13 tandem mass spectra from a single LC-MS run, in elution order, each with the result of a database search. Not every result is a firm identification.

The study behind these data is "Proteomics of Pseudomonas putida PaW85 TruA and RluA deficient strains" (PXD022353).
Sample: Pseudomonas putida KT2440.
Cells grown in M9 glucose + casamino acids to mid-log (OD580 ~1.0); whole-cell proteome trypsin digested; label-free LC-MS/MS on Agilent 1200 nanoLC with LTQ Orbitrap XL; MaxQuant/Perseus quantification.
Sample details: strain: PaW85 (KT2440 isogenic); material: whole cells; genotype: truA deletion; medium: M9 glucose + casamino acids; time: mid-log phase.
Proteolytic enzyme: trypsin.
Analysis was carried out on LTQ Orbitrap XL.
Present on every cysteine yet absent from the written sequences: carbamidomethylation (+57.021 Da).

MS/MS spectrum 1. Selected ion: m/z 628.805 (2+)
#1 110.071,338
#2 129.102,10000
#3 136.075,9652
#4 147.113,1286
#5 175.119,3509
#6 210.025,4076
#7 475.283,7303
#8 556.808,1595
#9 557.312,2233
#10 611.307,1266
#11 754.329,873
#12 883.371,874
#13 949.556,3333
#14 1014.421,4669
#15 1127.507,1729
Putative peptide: KLMETGEYER isolated at M+1
Assignment confidence: 99%
Theoretical neutral mass: 1254.5914 Da
Organism: Pseudomonas putida
Residues the ladder does not order: T5-E9
Fragment assignments: 136.075 [imm(Y)] | 1014.421 [y8] | 175.119 [y1] | 1127.507 [y9] | 883.371 [y7] | 754.329 [y6]

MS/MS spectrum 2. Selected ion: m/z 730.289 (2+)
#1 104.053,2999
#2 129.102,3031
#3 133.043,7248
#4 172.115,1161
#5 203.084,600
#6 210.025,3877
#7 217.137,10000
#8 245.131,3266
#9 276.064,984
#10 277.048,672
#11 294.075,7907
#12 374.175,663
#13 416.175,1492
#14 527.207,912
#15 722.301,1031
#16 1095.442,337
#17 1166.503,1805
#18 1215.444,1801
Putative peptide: MLEAKEYDDACD
Assignment confidence: 80%
Fragment assignments: 217.137 [a2] | 294.075 [y2] | 133.043 [imm(C(cam))] | 245.131 [b2] | 104.053 [imm(M)] | 1166.503 [b10] | 1215.444 [y10] | 276.064 [y2-18] | 374.175 [b3]

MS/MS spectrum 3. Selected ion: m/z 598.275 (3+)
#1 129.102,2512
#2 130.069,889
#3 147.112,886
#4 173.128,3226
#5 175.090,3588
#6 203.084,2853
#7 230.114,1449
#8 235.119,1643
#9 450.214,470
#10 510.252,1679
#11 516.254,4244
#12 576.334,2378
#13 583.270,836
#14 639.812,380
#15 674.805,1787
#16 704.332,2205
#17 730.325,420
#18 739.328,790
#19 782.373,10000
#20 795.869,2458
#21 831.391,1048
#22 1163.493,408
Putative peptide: MALEGKDDN(-17.03)EMGTTAVK
Assignment confidence: 35%
Fragment assignments: 175.090 [a2] | 203.084 [b2] | 129.102 [y1-18] | 795.869 [y15^2] | 576.334 [y6] | 674.805 [y13^2] | 831.391 [y16^2] | 147.112 [y1] | 739.328 [y14^2] | 730.325 [y14-18^2] | 1163.493 [y11]

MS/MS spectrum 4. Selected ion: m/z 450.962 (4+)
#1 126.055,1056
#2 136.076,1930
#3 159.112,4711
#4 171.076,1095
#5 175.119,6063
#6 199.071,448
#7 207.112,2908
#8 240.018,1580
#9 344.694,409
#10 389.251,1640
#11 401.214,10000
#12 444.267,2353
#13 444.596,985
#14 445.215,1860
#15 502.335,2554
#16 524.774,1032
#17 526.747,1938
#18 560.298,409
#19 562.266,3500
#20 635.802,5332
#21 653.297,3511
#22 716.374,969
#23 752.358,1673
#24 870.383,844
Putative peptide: ESGASVFAYHVHDPER
Assignment confidence: 90%
Could also be: TDGASVFAYHVHDPER - 5%
Different peptides fit this precursor.
Theoretical neutral mass: 1799.8227 Da
Organism: Pseudomonas putida
Residues the ladder does not order: E1-V6, H12-D13, P14-E15
Fragment assignments under the best match: 401.214 [y3] | 175.119 [y1] | 635.802 [y10^2] | 653.297 [y5] | 562.266 [y9^2] | 526.747 [y8^2] | 136.076 [imm(Y)] | 445.215 [y7^2] | 752.358 [y6] | 199.071 [b2-18]

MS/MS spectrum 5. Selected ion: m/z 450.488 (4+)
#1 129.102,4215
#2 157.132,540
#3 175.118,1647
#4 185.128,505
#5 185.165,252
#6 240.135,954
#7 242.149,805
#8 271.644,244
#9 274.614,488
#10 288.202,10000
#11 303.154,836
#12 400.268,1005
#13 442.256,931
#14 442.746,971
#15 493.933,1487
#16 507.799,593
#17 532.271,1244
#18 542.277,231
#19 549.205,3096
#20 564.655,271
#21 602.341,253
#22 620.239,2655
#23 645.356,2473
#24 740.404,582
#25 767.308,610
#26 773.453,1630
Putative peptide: QQHGDAFLQKIEDIR isolated at M+1
Assignment confidence: 90%
Theoretical neutral mass: 1796.9169 Da
Organism: Pseudomonas putida
Residues the ladder does not order: Q1-F7, L8-Q9, E12-D13
Fragment assignments: 288.202 [y2] | 549.205 [b5-17] | 620.239 [b6-17] | 645.356 [y5] | 175.118 [y1] | 773.453 [y6] | 532.271 [y4] | 442.746 [y7-17^2] | 442.256 [y7-18^2] | 242.149 [int(LQ)] | 767.308 [b7-17] | 507.799 [y8^2] | 274.614 [b5-18^2]

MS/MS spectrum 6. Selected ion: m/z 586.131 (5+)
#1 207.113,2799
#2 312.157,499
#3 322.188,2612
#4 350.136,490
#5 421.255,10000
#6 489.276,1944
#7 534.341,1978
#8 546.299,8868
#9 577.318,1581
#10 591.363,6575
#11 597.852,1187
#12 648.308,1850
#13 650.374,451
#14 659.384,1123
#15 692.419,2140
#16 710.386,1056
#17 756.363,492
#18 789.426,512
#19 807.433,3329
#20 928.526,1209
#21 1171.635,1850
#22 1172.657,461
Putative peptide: ATGVGLHSGEKVYLTLKPAPVDTGIVFR isolated at M+1
Assignment confidence: 90%
Theoretical neutral mass: 2924.6124 Da
Organism: Pseudomonas putida
Residues the ladder does not order: A1-L16, P18-V21, F27-R28
Fragment assignments: 421.255 [y3] | 591.363 [y5] | 807.433 [y7] | 322.188 [y2] | 692.419 [y6] | 534.341 [y4] | 1171.635 [y11] | 577.318 [y11-18^2] | 789.426 [y7-18] | 312.157 [int(PVD)] | 650.374 [y12^2]

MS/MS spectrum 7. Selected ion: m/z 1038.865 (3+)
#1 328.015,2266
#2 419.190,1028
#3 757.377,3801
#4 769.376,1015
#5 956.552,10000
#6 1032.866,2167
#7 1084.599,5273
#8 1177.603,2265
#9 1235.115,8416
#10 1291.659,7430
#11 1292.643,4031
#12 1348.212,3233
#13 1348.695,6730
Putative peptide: TPGYLIDGEYFSASDLATKQPATAEALKR isolated at M+1
Assignment confidence: 50%
Could also be: TPGYLIDGEYFSGTDLATKQPATAEALKR isolated at M+1 - 10%
Different peptides fit this precursor.
Fragment assignments under the best match: 956.552 [y9] | 1235.115 [y23^2] | 1291.659 [y24^2] | 1348.212 [y25^2] | 1177.603 [y22^2] | 419.190 [b4]

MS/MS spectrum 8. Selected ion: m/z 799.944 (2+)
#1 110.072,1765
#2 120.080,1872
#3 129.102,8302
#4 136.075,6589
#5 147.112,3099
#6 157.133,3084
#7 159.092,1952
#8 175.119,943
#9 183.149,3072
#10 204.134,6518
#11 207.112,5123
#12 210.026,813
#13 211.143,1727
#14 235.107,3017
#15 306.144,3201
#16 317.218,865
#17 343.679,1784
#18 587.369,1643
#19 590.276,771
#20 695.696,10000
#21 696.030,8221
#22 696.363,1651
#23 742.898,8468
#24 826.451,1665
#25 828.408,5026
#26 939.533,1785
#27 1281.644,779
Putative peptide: IPEGYVLHAMVAIGK isolated at M+1
Assignment confidence: 99%
Theoretical neutral mass: 1596.8698 Da
Organism: Pseudomonas putida
Residues the ladder does not order: E3-V6, H8-A12
Fragment assignments: 742.898 [y14^2] | 129.102 [y1-18] | 136.075 [imm(Y)] | 204.134 [y2] | 147.112 [y1] | 183.149 [a2] | 939.533 [y9] | 110.072 [imm(H)] | 211.143 [b2] | 826.451 [y8] | 317.218 [y3] | 1281.644 [b12]

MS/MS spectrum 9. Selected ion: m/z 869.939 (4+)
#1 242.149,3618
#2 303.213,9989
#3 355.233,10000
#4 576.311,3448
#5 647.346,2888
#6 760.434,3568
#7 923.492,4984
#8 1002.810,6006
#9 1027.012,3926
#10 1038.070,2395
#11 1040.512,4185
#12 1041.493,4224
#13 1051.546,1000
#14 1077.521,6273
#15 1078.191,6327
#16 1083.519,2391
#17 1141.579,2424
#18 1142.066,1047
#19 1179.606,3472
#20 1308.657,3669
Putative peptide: LLQLTEDNQHGTAPATLQAYEQQYLASADKR isolated at M+3
Assignment confidence: 85%
Theoretical neutral mass: 3472.7223 Da
Organism: Pseudomonas putida
Residues the ladder does not order: L1-Q3, T5-H10, G11-A13, P14-Y20, S27-D29, K30-R31
Fragment assignments: 355.233 [b3] | 303.213 [y2] | 1002.810 [y27^3] | 923.492 [y8] | 1040.512 [y28^3] | 1027.012 [y18^2] | 1308.657 [y11] | 242.149 [int(LQ)] | 760.434 [y7] | 1179.606 [y10] | 576.311 [y5] | 647.346 [y6] | 1141.579 [y21^2] | 1051.546 [y9]

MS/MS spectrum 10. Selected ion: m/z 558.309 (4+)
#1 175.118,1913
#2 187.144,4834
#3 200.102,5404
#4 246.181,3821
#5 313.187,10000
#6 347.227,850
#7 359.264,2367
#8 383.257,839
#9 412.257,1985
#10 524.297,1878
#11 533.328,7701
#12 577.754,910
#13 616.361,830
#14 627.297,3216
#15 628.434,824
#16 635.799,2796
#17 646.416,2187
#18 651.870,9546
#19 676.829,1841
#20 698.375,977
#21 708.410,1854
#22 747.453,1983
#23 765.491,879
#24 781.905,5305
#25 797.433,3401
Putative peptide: QKSLEGDFHEVVLTLSVTVK isolated at M+1
Assignment confidence: 90%
Theoretical neutral mass: 2228.2052 Da
Organism: Pseudomonas putida
Residues the ladder does not order: Q1-V11, V12-L13, S16-V17, V19-K20
Fragment assignments: 533.328 [y5] | 246.181 [y2] | 627.297 [b11-17^2] | 635.799 [b11^2] | 646.416 [y6] | 747.453 [y7] | 676.829 [b12-17^2] | 577.754 [b10-17^2] | 347.227 [y3]

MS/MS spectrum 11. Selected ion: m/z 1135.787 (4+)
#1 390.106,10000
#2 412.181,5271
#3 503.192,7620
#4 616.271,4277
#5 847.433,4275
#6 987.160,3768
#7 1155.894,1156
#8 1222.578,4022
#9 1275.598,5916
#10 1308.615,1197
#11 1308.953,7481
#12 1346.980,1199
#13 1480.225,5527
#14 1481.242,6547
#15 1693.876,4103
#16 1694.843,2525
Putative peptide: DNCIIVCSIENFDPMGVHTGDSITVAPAQTLTDKEYQIMR isolated at M+1
Assignment confidence: 55%
Fragment assignments: 390.106 [b3] | 503.192 [b4] | 1308.953 [y35^3+i] | 1275.598 [y34^3] | 1480.225 [y27^2] | 616.271 [b5] | 847.433 [y14^2] | 1693.876 [y14] | 987.160 [y27^3] | 1308.615 [y35^3]

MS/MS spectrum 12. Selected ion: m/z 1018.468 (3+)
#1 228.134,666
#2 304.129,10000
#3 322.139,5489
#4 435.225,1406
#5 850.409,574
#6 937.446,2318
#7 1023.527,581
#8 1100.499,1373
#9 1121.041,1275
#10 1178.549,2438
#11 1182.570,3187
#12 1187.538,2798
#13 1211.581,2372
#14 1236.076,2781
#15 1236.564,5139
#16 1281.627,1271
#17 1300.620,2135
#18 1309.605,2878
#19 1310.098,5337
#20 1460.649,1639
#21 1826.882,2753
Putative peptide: GTYLFDN(+0.98)GDDKPGVICLSYSWMSDALK
Assignment confidence: 80%
Could also be: GTYLFDNGDDKPGVICLSYSWMSDALK isolated at M+1 - 10%
A deamidated peptide is hard to tell from a heavier isotope of the unmodified one.
Fragment assignments under the best match: 304.129 [b3-18] | 322.139 [b3] | 1310.098 [y23^2] | 1236.564 [y22^2] | 1187.538 [y10] | 1826.882 [y16] | 937.446 [y8] | 1300.620 [y11] | 1460.649 [y12] | 435.225 [b4] | 1100.499 [y9] | 850.409 [y7]

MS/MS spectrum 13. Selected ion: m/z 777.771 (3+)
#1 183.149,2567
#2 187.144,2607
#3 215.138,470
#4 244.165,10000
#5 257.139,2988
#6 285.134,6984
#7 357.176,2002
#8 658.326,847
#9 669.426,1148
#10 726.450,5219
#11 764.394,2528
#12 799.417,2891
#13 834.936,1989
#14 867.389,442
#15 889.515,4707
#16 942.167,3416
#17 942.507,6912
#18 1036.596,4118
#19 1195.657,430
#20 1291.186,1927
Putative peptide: SAPILELKDLDVFYGPIQALK isolated at M+1
Assignment confidence: 90%
Theoretical neutral mass: 2329.2933 Da
Organism: Pseudomonas putida
Residues the ladder does not order: S1-D11, V12-F13, P16-K21
Fragment assignments: 726.450 [y7] | 889.515 [y8] | 669.426 [y6] | 1195.657 [b11]